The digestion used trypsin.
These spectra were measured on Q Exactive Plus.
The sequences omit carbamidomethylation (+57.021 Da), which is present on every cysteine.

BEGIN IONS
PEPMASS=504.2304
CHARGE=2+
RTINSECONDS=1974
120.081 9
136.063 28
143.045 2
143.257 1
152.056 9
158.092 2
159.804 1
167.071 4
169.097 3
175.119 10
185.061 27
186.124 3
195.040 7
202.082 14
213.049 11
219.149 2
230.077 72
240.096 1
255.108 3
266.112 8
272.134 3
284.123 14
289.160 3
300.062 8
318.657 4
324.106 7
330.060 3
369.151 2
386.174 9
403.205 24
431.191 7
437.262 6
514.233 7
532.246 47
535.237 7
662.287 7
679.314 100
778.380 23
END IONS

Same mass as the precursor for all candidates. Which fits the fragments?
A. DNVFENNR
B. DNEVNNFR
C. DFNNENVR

A, namely DNVFENNR.

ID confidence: very high
Assigned peaks: 175.119 is y1 +R; 289.160 is y2 +N; 403.205 is y3 +N; 532.246 is y4 +E; 679.314 is y5 +F; 778.380 is y6 +V; 230.077 is b2 +DN; 158.092 is y1-NH3; 272.134 is y2-NH3; 386.174 is y3-NH3; 514.233 is y4-H2O; 662.287 is y5-NH3; 213.049 is b2-NH3; 202.082 is a2; 120.081 is imm(F)